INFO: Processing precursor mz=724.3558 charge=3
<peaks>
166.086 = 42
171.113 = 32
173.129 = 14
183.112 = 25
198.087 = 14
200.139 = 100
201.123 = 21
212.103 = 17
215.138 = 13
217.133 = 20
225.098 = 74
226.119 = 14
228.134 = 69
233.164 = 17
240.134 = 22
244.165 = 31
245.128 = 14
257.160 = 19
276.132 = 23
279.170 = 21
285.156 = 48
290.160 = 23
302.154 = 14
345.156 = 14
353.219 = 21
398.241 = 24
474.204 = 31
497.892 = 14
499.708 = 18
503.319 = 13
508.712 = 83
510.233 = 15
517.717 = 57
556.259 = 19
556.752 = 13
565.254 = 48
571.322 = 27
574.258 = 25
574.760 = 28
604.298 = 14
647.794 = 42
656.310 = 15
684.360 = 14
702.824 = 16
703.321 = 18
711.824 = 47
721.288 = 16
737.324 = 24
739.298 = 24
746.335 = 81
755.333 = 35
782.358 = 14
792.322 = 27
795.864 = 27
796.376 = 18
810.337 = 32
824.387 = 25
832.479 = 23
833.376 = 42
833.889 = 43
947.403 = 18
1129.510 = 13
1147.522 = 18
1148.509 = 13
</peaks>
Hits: {"HSLGDNDAHSIFQSVGINIF": "99%"}
Mods: none
Mass error: +0.6 ppm
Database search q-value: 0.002
Measured neutral mass: 2170.046 Da
Termini: one end was not made by the enzyme
Annotation: 166.086 y1, 171.113 internal LG, 173.129 internal SL-CO, 183.112 internal SL-H2O, 200.139 internal IN-CO, 201.123 internal SL, 225.098 b2, 228.134 internal IN, 276.132 internal FQ, 279.170 y2, 285.156 internal GIN, 398.241 internal GINI, 474.204 b9^2, 508.712 b10-H2O^2, 510.233 b5, 517.717 b10^2, 565.254 b11-H2O^2, 574.258 b11^2, 574.760 b11^2 iso1, 647.794 b12^2, 702.824 b13-H2O^2, 703.321 b13-NH3^2, 711.824 b13^2, 721.288 b7-H2O, 739.298 b7, 746.335 b14-H2O^2, 755.333 b14^2, 792.322 b8-H2O, 795.864 b15-H2O^2, 810.337 b8, 824.387 b16-H2O^2, 833.376 b16^2, 947.403 b9, 1129.510 b11-H2O, 1147.522 b11

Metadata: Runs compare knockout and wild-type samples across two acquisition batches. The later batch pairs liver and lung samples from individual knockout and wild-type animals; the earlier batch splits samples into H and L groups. The sample: genotype: wild type. Protein cleavage by trypsin. MS2 fragmentation method: HCD.